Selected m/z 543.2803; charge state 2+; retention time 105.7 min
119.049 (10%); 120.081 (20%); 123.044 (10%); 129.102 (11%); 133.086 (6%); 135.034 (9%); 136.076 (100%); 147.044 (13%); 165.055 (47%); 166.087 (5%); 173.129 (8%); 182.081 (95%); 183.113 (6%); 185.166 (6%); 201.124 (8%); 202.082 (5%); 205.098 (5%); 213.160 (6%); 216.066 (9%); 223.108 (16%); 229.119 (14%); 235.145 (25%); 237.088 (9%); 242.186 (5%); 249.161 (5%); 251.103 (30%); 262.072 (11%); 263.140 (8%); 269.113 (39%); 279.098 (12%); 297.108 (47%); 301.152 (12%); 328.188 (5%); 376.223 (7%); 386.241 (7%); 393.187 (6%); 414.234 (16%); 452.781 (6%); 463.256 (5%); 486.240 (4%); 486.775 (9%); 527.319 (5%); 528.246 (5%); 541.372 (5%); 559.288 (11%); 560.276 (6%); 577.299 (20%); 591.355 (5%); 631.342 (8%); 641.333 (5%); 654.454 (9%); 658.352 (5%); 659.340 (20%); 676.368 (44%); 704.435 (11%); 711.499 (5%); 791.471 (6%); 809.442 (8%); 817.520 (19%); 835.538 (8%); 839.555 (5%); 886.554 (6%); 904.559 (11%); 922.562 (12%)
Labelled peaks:
182.081	y1 +Y
297.108	y2 +D
263.140	b2 +YV
376.223	b3 +L
463.256	b4 +S
577.299	b5 +N
676.368	b6 +V
279.098	y2-H2O
559.288	b5-H2O
560.276	b5-NH3
658.352	b6-H2O
659.340	b6-NH3
235.145	a2
173.129	int. LS-CO
183.113	int. LS-H2O
185.166	int. VL-CO
201.124	int. LS
202.082	int. SN
213.160	int. VL
229.119	int. LD
301.152	int. SNV
328.188	int. VLD
414.234	int. VLSN
136.076	immonium Y
Assignment: YVLSNVLDY
How sure: 99%
Mods: none
Elemental formula: C51H76N10O16
Theoretical neutral mass: 1084.5441 Da
Precursor mass error: +1.8 ppm
Intensity explained: 54%
Bonds covered: 7 of 8
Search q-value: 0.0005
Protein match: Vacuolar protein sorting-associated protein 35 (VPS35, Q96QK1)
Organism: Homo sapiens
Likely interfering peptide: YSLKVLLSY/2 at m/z 543.32, with b2 251.103, y2 269.113, b5 591.355, b6 704.435, b7 817.520, y8 922.562

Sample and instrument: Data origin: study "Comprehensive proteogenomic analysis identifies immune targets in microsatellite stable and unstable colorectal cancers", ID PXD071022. The sample derives from Homo sapiens. HLA class I immunopeptidomics of primary colorectal tumours was combined with matched RNA-seq. The aim was to find tumour-associated and aberrantly expressed tumour-specific antigens, and to test whether microsatellite-stable tumours are antigen poor compared with microsatellite-unstable ones. Each tumour gave one immunoprecipitation, injected twice. The peptides were not produced by a protease digestion step. Which instrument? Orbitrap Ascend.